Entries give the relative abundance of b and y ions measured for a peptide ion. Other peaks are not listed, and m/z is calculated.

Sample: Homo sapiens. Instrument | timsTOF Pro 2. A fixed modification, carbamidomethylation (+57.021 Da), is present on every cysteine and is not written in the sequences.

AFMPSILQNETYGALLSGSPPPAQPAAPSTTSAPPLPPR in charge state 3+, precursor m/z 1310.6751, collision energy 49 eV
676.414 Th / 0.49 (y6)
730.399 Th / 0.81 (y15(2+))
747.451 Th / 1.00 (y7)
794.428 Th / 0.11 (y16(2+))
975.526 Th / 0.83 (y20(2+))
1047.553 Th / 0.96 (y22(2+))
1220.663 Th / 0.83 (y12)
1291.700 Th / 0.54 (y13)

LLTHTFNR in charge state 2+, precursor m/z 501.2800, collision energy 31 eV
289.162 Th / 0.35 (y2)
436.230 Th / 0.48 (y3)
537.278 Th / 0.67 (y4)
674.337 Th / 0.56 (y5)
775.385 Th / 1.00 (y6)
888.469 Th / 0.26 (y7)

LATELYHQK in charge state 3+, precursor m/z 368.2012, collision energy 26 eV
412.230 Th / 1.00 (y3)
575.294 Th / 0.39 (y4)
688.378 Th / 0.44 (y5)
817.420 Th / 0.34 (y6)
918.468 Th / 0.38 (y7)

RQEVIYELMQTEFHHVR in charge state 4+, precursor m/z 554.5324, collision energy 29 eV
411.246 Th / 0.33 (y3)
414.210 Th / 0.42 (b3)
463.236 Th / 0.11 (y7(2+))
513.278 Th / 0.57 (b4)
527.265 Th / 0.71 (y8(2+))
548.305 Th / 0.45 (y4)
592.785 Th / 0.43 (y9(2+))
626.362 Th / 1.00 (b5)
649.327 Th / 0.48 (y10(2+))
695.374 Th / 0.46 (y5)
713.848 Th / 0.40 (y11(2+))
789.425 Th / 0.41 (b6)
795.380 Th / 0.35 (y12(2+))
824.416 Th / 0.22 (y6)
918.468 Th / 0.45 (b7)
925.464 Th / 0.21 (y7)
1031.552 Th / 0.22 (b8)
1053.522 Th / 0.37 (y8)
1184.563 Th / 0.14 (y9)

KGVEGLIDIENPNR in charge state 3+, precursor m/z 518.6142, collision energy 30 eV
289.162 Th / 0.45 (y2)
386.215 Th / 0.57 (y3)
414.235 Th / 0.50 (b4)
471.256 Th / 0.63 (b5)
500.258 Th / 0.76 (y4)
542.293 Th / 0.05 (y9(2+))
584.340 Th / 0.73 (b6)
629.300 Th / 0.58 (y5)
697.424 Th / 0.50 (b7)
742.384 Th / 0.44 (y6)
812.451 Th / 1.00 (b8)
857.411 Th / 0.70 (y7)
925.535 Th / 0.38 (b9)
970.495 Th / 0.47 (y8)
1054.578 Th / 0.32 (b10)
1083.579 Th / 0.24 (y9)
1168.621 Th / 0.43 (b11)

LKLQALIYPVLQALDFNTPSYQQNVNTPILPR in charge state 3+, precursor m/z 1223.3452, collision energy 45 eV
385.256 Th / 1.00 (y3)
554.366 Th / 0.47 (b5)
595.393 Th / 0.83 (y5)
696.440 Th / 0.91 (y6)
726.453 Th / 1.00 (b13(2+))
780.534 Th / 0.18 (b7)
782.995 Th / 0.63 (b14(2+))
810.483 Th / 0.27 (y7)
813.934 Th / 0.66 (y14(2+))
840.508 Th / 0.08 (b15(2+))
864.457 Th / 0.71 (y15(2+))
1021.588 Th / 0.62 (b18(2+))
1023.595 Th / 0.18 (y9)
1144.587 Th / 0.68 (y20(2+))
1151.653 Th / 0.45 (y10)
1429.776 Th / 0.62 (b25(2+))
1444.751 Th / 0.74 (y25(2+))